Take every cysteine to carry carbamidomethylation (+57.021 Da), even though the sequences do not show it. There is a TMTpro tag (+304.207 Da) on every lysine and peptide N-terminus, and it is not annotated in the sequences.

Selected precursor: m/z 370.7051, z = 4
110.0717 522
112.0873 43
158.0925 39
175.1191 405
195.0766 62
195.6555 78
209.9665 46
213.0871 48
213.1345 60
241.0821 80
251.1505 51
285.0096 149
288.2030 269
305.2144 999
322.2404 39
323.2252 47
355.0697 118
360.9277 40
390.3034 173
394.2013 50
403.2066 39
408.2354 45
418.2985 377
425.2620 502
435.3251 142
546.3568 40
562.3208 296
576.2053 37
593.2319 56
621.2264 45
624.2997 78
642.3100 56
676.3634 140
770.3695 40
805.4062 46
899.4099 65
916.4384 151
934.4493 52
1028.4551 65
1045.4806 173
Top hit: LQEENHHLR [99%]
Mods: only the fixed ones
Elemental formula: C57[13C]7H103N19[15N]2O19
Theoretical neutral mass: 1478.7915 Da
Error: -0.1 ppm
Intensity explained: 78%
Bond coverage: 8 of 8
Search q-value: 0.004
Source protein: RUN and FYVE domain-containing protein 2 (RUFY2, A0A9F2NAF7)
Protein positions: 235-243
Protein's organism: Python bivittatus
Precursor neutral mass: 1478.791 Da
What each peak is: 175.1191 = y1; 288.2030 = y2; 425.2620 = y3; 213.1345 = y3 2+; 562.3208 = y4; 676.3634 = y5; 805.4062 = y6; 403.2066 = y6 2+; 934.4493 = y7; 418.2985 = b1; 546.3568 = b2; 158.0925 = y1-NH3; 408.2354 = y3-NH3; 394.2013 = y6-H2O 2+; 916.4384 = y7-H2O; 1045.4806 = y8-NH3; 390.3034 = a1; 251.1505 = int HL; 110.0717 = imm H; 112.0873 = imm R-NH3; 305.2144 = whole tag

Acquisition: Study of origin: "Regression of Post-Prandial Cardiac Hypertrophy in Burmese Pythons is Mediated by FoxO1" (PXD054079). Organism: Python bivittatus. Conditions of this sample: material: heart ventricle tissue; mixed: pooled feeding timepoints (TMT multiplex). Enzymatic digestion was performed using trypsin. The data come from Q Exactive HF-X. Multiply charged fragments may be listed at their singly charged m/z, since the data were charge-deconvoluted.